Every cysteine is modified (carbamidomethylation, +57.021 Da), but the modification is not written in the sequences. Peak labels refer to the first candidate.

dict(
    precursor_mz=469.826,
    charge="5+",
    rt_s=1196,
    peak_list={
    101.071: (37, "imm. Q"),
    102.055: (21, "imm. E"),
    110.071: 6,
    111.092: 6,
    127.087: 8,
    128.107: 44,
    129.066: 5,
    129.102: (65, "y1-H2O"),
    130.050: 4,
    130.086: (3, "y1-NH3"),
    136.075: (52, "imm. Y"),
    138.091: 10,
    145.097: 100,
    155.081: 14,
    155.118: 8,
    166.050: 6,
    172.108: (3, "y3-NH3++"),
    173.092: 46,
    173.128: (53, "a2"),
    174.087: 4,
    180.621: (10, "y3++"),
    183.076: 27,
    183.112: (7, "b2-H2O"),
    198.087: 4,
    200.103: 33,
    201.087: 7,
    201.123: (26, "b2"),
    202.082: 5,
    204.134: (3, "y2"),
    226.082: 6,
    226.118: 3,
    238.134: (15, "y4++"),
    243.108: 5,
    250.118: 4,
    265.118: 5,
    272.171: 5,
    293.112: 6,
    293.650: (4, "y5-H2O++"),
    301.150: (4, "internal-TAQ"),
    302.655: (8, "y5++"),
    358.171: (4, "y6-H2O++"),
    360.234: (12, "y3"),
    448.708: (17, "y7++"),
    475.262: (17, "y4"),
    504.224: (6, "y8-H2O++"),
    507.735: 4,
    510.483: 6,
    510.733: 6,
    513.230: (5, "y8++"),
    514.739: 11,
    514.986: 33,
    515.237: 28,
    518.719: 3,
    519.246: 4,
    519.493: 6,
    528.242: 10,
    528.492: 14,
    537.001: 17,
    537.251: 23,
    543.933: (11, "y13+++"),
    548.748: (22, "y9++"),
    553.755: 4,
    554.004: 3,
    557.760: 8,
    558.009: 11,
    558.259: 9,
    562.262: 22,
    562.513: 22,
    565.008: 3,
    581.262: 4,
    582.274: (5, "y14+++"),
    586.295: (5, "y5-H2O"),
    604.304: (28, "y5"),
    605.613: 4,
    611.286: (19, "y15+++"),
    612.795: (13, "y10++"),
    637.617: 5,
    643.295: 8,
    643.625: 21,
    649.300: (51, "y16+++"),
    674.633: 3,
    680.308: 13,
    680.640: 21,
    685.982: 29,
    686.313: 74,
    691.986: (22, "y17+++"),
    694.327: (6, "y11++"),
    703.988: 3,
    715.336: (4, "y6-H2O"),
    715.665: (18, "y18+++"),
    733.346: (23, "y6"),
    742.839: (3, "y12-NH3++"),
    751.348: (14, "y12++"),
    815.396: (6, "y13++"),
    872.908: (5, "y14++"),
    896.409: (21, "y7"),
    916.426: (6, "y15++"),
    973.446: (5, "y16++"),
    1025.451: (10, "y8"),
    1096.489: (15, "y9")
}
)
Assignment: VTAQNSDKNYKAEYEEDRGK
Confidence in the match: secure
Elemental formula: C98H153N29O38
Theoretical neutral mass: 2344.0931 Da
Species: Homo sapiens
Observed mass: 2344.094 Da

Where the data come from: The biological source of the sample is Homo sapiens. The sample: method: strong cation exchange fractionation; extract: strong cation exchange peptide fraction; fraction: SCX fraction 5. Cleavage enzyme: trypsin. Fragmentation type: HCD.